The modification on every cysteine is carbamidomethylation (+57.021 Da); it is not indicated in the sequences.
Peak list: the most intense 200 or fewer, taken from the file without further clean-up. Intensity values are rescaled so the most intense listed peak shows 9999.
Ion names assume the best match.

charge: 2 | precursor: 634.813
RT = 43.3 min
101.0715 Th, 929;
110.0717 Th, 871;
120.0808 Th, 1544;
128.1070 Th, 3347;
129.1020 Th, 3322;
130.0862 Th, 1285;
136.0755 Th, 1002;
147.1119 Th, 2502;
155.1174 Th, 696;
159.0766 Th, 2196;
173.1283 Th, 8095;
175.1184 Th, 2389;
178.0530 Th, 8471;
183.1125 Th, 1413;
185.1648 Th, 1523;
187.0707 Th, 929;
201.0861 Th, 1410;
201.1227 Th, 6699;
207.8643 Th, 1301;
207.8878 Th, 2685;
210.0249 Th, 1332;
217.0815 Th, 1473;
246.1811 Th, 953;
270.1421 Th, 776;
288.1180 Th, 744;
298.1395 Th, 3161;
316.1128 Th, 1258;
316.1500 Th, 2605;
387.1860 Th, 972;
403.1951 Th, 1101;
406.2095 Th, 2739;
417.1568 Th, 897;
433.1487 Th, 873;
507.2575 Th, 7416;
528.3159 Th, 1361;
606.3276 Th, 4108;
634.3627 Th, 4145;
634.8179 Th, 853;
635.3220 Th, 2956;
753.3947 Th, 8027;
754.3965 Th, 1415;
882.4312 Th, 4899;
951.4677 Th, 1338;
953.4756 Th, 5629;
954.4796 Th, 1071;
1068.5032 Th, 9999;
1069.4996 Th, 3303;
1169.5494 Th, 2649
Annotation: y9 (1068.5032); a2 (173.1283); y6 (753.3947); y4 (507.2575); b2 (201.1227); y8 (953.4756); y7 (882.4312); y5 (606.3276); y1-H2O (129.1020); y9 M+1 (1069.4996); b3-H2O (298.1395); y3 (406.2095); y10 (1169.5494); b3 (316.1500); y1 (147.1119); internal-DA-CO (159.0766); imm F (120.0808); internal-TD (217.0815); y6 M+1 (754.3965); b2-H2O (183.1125); internal-AE (201.0861); y1-NH3 (130.0862); internal-DAE (316.1128); y8 M+1 (954.4796); b4 (387.1860); y2 (246.1811); internal-DA (187.0707); internal-TDA (288.1180)
Peptide call: VTDAEFVTCVK (confidence 99%)
PTMs: only the fixed ones | Bonds covered: 10 of 10 | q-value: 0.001 | Protein's organism: Amycolatopsis mediterranei | Observed mass: 1267.611 Da | Cleavage: one end was not made by the enzyme

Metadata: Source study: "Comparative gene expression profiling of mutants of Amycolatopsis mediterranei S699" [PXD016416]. Sample from Amycolatopsis mediterranei S699. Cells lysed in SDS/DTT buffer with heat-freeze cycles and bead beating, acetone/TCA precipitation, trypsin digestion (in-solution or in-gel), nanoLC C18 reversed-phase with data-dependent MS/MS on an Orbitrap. Experimental condition: material: cells. Digestion was done with trypsin. Data acquired on Q Exactive.